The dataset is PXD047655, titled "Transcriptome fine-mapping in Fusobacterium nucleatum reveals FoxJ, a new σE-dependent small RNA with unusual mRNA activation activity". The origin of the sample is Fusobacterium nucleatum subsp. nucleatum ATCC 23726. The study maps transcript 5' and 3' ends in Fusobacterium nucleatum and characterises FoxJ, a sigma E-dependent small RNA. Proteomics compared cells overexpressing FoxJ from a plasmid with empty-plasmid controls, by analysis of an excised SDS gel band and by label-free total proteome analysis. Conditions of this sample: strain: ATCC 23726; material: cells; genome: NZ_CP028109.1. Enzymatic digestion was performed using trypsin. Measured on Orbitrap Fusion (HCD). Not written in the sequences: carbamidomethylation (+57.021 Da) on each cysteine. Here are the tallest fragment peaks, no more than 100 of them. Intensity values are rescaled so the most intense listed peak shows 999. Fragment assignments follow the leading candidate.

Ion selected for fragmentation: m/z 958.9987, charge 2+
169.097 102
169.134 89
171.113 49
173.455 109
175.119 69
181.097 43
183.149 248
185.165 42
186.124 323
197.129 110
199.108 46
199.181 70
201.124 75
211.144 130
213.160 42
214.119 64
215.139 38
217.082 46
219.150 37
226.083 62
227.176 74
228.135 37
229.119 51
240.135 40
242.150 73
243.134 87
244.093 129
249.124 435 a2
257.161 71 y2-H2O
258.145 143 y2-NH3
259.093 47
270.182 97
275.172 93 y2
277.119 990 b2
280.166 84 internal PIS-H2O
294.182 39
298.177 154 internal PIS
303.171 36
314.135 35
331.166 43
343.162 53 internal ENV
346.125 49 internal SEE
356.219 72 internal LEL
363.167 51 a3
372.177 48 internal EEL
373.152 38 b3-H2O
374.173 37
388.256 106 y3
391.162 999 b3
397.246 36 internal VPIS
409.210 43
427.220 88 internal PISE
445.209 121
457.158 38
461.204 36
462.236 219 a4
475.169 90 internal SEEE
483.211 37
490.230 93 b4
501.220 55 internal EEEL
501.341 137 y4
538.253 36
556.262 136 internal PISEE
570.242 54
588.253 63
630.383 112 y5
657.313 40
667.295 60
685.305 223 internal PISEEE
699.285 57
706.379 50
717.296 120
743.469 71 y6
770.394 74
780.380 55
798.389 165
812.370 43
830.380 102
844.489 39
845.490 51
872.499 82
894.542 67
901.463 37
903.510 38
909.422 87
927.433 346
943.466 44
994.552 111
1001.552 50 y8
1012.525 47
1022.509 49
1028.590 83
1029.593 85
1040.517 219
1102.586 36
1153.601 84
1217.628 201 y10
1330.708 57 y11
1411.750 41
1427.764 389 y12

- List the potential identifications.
  FENVPISEEELELLQK (0.99)